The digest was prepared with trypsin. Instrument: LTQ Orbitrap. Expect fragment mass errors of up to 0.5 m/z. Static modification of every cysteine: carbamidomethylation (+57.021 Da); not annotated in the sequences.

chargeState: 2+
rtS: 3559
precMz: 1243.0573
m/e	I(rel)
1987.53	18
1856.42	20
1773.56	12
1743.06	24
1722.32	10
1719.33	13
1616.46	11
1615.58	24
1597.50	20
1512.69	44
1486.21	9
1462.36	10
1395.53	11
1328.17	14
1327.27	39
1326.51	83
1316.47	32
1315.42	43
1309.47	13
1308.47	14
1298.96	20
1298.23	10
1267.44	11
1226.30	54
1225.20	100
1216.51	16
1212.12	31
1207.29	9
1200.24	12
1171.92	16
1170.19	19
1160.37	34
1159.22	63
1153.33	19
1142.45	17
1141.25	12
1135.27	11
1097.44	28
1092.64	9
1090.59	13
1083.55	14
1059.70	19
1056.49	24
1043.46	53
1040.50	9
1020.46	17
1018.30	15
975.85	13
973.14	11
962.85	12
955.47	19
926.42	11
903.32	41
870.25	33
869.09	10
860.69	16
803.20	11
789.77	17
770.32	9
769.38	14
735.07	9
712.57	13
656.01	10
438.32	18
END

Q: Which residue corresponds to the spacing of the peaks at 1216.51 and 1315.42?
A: gap=98.91; residue=valine (V); residue mass=99.07

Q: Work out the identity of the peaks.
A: 769.38 y7+, 870.25 y8+ +T, 1056.49 y10+ +GE, 1326.51 y13+ +GVN, 1512.69 y14+ +W, 973.14 b8+, 1159.22 b9+ +W, 1216.51 b10+ +G, 1315.42 b11+ +V, 1615.58 b14+ +NGE, 1773.56 b16+ +TG, 1987.53 b18+ +TL, 1308.47 y13-H2O+, 1141.25 b9-H2O+, 1142.45 b9-NH3+, 1597.50 b14-H2O+, 1160.37 b9+ M+1, 1309.47 y13-H2O+ M+1, 1316.47 b11+ M+1, 1616.46 b14+ M+1

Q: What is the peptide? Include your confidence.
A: {"HTQESCETWGVNGETGTLVDMK[+6.0201]": 0.99}

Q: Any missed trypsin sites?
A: No, none.

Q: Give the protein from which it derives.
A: T-complex protein 1 subunit gamma (Cct3, P80318), residues 470 to 491.

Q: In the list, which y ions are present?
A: y7, y8, y10, y13 and y14.